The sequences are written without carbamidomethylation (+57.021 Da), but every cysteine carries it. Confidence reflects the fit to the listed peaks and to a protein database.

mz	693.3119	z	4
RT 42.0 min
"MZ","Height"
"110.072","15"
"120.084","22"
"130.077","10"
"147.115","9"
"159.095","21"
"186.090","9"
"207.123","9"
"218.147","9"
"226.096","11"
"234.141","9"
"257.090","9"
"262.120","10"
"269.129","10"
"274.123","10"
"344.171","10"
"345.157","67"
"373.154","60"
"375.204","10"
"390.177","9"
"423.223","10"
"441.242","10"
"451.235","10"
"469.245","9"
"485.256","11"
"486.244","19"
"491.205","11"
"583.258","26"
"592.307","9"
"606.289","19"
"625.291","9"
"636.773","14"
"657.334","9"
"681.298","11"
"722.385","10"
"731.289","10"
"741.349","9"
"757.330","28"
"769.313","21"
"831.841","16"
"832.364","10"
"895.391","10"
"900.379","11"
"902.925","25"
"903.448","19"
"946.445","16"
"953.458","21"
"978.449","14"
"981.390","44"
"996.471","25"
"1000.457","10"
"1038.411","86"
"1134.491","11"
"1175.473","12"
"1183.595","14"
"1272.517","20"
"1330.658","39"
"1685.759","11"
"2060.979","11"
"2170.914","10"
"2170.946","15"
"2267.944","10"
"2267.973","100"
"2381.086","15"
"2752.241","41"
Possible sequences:
* QGGFLPGGGSLHSAMTPHGPDADCFEK 99%
Modified residues: only the fixed ones
Elemental formula: C119H176N34O39S2
Cleavages seen: 17 of 26
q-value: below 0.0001
Measured neutral mass: 2769.218 Da
Assigned peaks: y1 +K (147.115) | y3 +FE (423.223) | y4 +C (583.258) | y6 +AD (769.313) | y8 +PD (981.390) | y8(2+) (491.205) | y9 +G (1038.411) | y10 +H (1175.473) | y11 +P (1272.517) | y11(2+) (636.773) | y15(2+) (831.841) | y16(2+) +H (900.379) | y18(2+) +SL (1000.457) | y21 +GGG (2170.914) | y22 +P (2267.973) | y22(2+) (1134.491) | y23 +L (2381.086) | b2 +QG (186.090) | b4 +GF (390.177) | b7 +LPG (657.334) | b25(3+) (832.364) | b4-17 (373.154) | b5-18 (485.256) | b5-17 (486.244) | b11-18 (953.458) | b14-17(2+) (625.291) | b16-17(2+) (741.349) | b23-17 (2170.946) | int GGF (262.120) | int GGFL (375.204) | int PGGGSL (469.245) | immonium H (110.072)

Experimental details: Cleaved with trypsin.